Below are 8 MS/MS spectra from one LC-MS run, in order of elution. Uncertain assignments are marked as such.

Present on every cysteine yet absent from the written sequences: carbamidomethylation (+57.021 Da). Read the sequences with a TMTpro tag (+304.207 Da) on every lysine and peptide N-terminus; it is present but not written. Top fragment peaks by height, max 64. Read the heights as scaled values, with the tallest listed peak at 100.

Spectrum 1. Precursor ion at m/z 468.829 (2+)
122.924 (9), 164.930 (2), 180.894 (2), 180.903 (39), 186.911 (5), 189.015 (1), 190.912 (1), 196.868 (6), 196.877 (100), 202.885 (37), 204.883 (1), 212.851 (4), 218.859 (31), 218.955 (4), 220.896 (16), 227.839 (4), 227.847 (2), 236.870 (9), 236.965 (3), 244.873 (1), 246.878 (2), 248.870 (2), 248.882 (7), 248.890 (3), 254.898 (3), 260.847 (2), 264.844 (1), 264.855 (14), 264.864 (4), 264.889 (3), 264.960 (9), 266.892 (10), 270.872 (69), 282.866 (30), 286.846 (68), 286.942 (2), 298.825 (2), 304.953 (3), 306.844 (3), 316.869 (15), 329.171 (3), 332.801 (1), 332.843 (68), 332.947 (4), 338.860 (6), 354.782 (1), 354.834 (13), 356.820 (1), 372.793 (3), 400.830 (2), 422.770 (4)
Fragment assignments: none made
Top hit: no confident match

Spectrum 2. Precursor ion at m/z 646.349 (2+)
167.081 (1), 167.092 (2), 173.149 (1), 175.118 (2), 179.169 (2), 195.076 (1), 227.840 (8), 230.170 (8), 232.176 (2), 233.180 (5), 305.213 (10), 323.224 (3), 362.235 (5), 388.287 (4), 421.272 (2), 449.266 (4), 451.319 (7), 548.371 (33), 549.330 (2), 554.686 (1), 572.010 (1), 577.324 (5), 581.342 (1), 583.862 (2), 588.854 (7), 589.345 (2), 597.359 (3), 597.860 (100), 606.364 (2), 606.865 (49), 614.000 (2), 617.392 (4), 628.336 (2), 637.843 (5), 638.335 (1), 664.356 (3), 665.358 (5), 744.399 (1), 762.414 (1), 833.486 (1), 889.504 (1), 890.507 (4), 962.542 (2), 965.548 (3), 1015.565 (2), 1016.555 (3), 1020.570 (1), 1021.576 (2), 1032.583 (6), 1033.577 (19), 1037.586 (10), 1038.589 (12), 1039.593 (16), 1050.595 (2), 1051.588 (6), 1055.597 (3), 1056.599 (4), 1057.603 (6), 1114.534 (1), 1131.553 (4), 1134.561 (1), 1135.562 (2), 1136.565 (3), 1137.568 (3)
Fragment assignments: none made
Top hit: none found

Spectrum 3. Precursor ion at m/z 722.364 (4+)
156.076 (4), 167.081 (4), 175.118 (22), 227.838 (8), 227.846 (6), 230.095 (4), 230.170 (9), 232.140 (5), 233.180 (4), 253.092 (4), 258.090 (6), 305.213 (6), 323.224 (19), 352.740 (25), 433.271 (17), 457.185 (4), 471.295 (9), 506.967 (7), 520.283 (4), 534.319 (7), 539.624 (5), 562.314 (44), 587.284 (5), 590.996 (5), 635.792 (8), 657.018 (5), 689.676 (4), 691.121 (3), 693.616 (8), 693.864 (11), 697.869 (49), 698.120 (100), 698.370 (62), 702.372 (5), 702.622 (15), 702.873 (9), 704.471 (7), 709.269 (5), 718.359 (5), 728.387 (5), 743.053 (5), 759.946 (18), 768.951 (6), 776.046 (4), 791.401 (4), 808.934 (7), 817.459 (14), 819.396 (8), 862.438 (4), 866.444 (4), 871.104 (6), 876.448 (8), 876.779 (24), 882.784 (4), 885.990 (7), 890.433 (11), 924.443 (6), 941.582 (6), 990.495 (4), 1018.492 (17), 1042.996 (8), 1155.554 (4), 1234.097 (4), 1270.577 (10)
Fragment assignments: none made
Top hit: no confident match

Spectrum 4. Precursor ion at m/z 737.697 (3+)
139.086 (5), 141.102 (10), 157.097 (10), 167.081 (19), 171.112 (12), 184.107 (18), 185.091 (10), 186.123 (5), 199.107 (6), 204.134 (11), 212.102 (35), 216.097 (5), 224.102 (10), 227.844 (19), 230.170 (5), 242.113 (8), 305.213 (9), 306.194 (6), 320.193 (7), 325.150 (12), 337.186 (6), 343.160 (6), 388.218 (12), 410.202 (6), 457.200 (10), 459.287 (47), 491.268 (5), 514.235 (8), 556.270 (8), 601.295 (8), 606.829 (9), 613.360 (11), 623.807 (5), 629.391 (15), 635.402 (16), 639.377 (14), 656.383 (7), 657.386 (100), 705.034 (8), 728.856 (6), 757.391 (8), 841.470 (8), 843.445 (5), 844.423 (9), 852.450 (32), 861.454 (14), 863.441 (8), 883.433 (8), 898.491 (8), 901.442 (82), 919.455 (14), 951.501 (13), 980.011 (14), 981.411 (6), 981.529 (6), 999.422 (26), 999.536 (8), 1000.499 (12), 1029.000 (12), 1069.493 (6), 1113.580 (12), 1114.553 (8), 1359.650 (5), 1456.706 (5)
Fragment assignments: none made
Top hit: unknown

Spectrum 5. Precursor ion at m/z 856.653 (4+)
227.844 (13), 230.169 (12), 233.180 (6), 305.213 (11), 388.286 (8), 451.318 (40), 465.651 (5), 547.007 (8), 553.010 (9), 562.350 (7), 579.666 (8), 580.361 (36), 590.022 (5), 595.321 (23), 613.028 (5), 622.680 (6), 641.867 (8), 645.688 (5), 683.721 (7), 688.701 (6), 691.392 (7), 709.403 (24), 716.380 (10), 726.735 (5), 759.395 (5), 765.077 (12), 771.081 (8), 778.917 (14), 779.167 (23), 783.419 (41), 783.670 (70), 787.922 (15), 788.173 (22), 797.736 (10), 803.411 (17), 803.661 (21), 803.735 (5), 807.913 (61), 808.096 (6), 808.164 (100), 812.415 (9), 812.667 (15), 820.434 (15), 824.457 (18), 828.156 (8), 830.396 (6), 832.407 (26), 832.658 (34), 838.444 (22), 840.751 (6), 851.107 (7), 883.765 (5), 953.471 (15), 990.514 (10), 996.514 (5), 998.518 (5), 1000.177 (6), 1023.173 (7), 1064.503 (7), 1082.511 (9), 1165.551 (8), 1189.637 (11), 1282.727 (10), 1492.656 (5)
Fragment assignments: none made
Top hit: no reliable match

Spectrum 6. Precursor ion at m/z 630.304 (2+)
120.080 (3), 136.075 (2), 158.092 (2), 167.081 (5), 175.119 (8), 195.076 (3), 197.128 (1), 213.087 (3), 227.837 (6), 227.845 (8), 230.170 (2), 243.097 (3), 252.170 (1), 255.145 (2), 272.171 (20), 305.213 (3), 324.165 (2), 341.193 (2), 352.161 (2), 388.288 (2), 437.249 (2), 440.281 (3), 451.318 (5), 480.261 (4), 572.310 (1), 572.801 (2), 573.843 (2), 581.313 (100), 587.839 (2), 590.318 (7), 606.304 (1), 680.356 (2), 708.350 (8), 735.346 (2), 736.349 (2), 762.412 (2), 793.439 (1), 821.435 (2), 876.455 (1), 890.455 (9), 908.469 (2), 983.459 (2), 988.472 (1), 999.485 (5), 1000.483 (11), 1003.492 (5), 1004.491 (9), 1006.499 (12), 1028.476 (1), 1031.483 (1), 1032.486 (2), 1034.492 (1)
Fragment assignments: none made
Top hit: no confident match

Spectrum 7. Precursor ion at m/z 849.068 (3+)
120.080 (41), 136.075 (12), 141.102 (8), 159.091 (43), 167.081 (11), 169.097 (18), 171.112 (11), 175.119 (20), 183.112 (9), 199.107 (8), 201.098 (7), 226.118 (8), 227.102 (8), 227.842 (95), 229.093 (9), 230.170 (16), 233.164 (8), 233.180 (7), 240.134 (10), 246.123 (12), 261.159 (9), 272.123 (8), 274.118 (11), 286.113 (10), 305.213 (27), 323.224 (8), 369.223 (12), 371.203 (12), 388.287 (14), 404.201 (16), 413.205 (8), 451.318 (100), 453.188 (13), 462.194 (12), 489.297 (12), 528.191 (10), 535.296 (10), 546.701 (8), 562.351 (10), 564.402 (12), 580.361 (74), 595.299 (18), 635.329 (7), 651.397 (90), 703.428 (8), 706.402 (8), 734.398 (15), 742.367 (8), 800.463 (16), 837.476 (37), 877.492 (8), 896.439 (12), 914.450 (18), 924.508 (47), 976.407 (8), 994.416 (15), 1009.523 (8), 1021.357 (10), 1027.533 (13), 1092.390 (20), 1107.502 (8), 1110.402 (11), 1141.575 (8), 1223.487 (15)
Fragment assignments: 451.318 is y1 +K, 580.361 is y2 +E, 651.397 is y3 +A, 837.476 is y4 +W, 924.508 is y5 +S, 489.297 is b2 +PS, 1110.402 is b7, 1223.487 is b8 +L, 562.351 is y2-H2O, 1021.357 is b6-H2O, 1092.390 is b7-H2O, 171.112 is internal-LG, 229.093 is internal-GGGG, 246.123 is internal-SW-CO, 274.118 is internal-SW, 159.091 is W immonium, 305.213 is cleaved tag
Top hit: PSS[Phospho]S[Phospho]DTALGGGGGLSWAEK [fair] / PS[Phospho]SS[Phospho]DTALGGGGGLSWAEK [speculative] / PS[Phospho]S[Phospho]SDTALGGGGGLSWAEK [speculative]
The site of the modification is ambiguous.

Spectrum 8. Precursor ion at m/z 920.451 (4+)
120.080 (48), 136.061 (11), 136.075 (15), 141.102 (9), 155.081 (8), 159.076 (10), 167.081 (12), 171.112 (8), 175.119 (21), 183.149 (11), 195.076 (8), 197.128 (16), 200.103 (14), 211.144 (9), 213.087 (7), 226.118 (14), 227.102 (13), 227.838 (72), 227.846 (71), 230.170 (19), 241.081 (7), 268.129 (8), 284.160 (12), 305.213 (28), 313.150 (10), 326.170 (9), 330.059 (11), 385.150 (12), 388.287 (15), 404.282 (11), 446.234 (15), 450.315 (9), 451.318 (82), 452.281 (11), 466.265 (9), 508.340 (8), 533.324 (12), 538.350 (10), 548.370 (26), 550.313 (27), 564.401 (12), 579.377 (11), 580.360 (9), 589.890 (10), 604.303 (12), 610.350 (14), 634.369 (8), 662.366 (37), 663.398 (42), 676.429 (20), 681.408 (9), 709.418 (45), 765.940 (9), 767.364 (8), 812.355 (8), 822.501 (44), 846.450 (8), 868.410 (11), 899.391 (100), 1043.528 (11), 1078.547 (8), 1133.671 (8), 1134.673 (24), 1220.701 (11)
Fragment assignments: none made
Top hit: unidentified

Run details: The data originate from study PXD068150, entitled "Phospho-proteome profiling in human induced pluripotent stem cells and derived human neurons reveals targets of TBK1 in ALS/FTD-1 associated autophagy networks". Material from Homo sapiens was analysed. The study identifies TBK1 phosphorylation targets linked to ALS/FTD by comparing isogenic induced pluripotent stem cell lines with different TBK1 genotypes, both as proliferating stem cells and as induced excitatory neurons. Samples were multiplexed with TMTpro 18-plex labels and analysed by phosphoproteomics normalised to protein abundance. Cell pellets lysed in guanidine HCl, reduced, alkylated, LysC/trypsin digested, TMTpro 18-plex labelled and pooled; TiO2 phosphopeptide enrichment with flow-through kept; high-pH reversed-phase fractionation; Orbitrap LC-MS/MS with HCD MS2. Digest: trypsin. The method of fragmentation was HCD.